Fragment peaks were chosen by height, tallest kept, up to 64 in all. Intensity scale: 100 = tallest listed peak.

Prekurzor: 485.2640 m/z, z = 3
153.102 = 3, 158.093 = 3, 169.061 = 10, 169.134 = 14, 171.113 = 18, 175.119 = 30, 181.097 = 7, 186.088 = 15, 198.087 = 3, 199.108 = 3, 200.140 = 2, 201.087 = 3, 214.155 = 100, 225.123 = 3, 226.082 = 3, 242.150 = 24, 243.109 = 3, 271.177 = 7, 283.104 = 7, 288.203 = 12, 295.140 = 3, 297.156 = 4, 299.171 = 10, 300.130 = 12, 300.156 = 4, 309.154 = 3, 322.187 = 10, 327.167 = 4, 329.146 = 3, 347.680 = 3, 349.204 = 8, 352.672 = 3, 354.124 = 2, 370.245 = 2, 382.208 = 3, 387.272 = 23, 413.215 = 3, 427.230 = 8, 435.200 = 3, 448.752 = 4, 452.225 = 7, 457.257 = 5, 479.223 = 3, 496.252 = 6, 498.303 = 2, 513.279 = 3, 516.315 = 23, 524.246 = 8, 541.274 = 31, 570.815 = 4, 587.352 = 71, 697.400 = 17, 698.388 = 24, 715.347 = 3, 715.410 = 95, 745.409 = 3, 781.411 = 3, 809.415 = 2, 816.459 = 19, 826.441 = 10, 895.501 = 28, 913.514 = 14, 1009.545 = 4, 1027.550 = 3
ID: [Carbamidomethyl]-ALGQNPTQAEVLR - 0.70
Ions assigned: 214.155 -> a(2), 715.410 -> y(6), 587.352 -> y(5), 541.274 -> b(5), 175.119 -> y(1), 895.501 -> y(8)-H2O, 698.388 -> y(6)-NH3, 242.150 -> b(2), 516.315 -> y(4), 387.272 -> y(3), 816.459 -> y(7), 171.113 -> int. LG, 697.400 -> y(6)-H2O, 186.088 -> int. GQ, 913.514 -> y(8), 300.130 -> int. GQN, 288.203 -> y(2), 299.171 -> b(3), 427.230 -> b(4), 349.204 -> y(6)-H2O^2+, 524.246 -> b(5)-NH3, 181.097 -> int. PT-H2O, 271.177 -> a(3), 457.257 -> y(8)^2+, 327.167 -> int. PTQ, 1009.545 -> y(9)-H2O, 300.156 -> int. AEV, 309.154 -> int. PTQ-H2O, 513.279 -> a(5), 201.087 -> int. AE, 158.093 -> y(1)-NH3, 329.146 -> int. QAE, 199.108 -> int. PT, 243.109 -> int. QN, 413.215 -> int. LGQN, 1027.550 -> y(9), 498.303 -> y(4)-H2O, 370.245 -> y(3)-NH3

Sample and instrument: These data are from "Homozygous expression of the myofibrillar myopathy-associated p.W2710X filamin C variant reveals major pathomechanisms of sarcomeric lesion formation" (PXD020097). The sample material stems from Mus musculus. Recorded for this sample: material: soleus muscle fiber sarcoplasm, laser-microdissected; extract: tryptic digest. The enzyme used for digestion was trypsin. The instrument in this experiment was Q Exactive.